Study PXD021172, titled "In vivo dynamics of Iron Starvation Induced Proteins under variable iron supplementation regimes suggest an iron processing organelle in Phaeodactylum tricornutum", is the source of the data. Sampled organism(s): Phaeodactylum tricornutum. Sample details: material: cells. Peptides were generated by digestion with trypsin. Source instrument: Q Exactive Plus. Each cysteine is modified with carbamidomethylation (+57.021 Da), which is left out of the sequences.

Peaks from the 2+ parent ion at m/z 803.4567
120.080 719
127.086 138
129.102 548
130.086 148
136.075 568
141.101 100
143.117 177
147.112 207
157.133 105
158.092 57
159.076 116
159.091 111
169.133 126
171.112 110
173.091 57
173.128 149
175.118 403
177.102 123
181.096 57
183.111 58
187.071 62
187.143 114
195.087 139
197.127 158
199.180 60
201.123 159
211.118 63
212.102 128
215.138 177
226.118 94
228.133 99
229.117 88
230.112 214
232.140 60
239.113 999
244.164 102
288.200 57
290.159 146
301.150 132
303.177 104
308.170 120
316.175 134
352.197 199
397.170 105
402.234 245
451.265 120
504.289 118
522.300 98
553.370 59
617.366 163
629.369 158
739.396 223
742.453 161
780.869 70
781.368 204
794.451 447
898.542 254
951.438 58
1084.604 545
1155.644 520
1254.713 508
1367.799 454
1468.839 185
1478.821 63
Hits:
1. HTIVAGEGVLGIINGR, confident, 99%
Mods: none
Elemental formula: C70H120N22O21
Calculated monoisotopic mass: 1604.8998 Da
Mass error: -0.6 ppm
Bond coverage: 10 of 15
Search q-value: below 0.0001
Peaks accounted for: 239.113 [b2], 1084.604 [y11], 1155.644 [y12], 1254.713 [y13], 1367.799 [y14], 794.451 [precursor-H2O++], 175.118 [y1], 898.542 [y9], 352.197 [b3], 1468.839 [y15], 215.138 [int. TI], 143.117 [int. VA-CO], 742.453 [y7], 197.127 [int. TI-H2O], 629.369 [y6], 451.265 [b4], 504.289 [b5-H2O], 159.076 [int. GE-CO], 187.143 [int. TI-CO], 171.112 [int. VA], 228.133 [int. IN], 522.300 [b5], 211.118 [a2], 187.071 [int. GE], 232.140 [y2], 158.092 [y1-NH3]